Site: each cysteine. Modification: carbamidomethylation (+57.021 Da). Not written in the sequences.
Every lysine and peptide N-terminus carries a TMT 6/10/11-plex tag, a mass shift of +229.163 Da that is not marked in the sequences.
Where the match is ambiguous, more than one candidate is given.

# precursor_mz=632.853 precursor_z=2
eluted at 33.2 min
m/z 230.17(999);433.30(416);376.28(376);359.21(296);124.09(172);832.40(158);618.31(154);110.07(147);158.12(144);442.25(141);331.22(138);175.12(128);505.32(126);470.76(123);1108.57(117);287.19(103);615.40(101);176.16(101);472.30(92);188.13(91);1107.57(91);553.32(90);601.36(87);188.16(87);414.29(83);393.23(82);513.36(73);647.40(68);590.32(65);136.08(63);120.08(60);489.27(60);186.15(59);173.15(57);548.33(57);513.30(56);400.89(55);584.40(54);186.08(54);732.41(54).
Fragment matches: tag ion at 230.17 | b1 at 287.19 | y1 at 376.28 | y2 at 433.30 | b2 at 489.27 | y3 at 548.33 | a3 at 590.32 | b3 at 618.31 | y4 at 647.40 | b5 at 832.40
Likeliest peptide: GW(ox)EVDGK
Estimated confidence: fairly confident
Chemical formula: C51[13C]8H91N11[15N]2O17
Theoretical neutral mass: 1263.6865 Da
Share of listed intensity explained: 45%
Bond coverage: 6 of 6
Protein: Starch-binding domain-containing protein 1 (Stbd1, Q8C7E7)
Location: 229-235
Species: Mus musculus
Measured neutral mass: 1263.691 Da
Residues the ladder does not order: none

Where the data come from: Source species: Mus musculus. Experimental condition: strain: C57BL/6 background; material: tibialis anterior muscle; health: mixed: healthy and Duchenne muscular dystrophy models; multiplexed genotypes: wild type, mdx, mdx52 (3 mice each); fraction: IEF fraction 42. The protein sample was treated with trypsin for digestion. The measurements used Q Exactive as the mass spectrometer and HCD for fragmentation.